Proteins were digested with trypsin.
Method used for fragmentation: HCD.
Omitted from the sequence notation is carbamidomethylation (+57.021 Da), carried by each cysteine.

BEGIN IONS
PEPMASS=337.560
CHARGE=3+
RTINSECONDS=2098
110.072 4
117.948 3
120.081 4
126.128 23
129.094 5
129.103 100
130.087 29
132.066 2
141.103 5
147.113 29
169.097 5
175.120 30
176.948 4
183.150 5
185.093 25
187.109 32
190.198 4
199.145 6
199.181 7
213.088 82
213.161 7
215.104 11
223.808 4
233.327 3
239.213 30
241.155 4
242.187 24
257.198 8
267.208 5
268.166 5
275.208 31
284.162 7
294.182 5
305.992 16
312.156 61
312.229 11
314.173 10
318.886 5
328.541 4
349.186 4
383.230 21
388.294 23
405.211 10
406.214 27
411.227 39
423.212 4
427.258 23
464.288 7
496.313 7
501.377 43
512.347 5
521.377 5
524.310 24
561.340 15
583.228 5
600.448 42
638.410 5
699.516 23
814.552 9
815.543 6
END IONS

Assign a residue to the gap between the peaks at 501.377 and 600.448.
A difference of 99.071 is observed; it matches valine (V), residue mass 99.068.

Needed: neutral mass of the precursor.
In daltons, 1009.658, from (m/z − 1.00728) × 3.

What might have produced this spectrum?
1) VPDVVLIKK (high, 99%)

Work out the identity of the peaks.
y1 = 147.113; y2 = 275.208; y3 = 388.294; y4 = 501.377; y5 = 600.448; y6 = 699.516; y7 = 814.552; b3 = 312.156; b4 = 411.227; y1-H2O = 129.103; y1-NH3 = 130.087; y2-H2O = 257.198; a3 = 284.162; a4 = 383.230; int VVL = 312.229; int DVV = 314.173; int DVVL = 427.258; int PDVVL = 524.310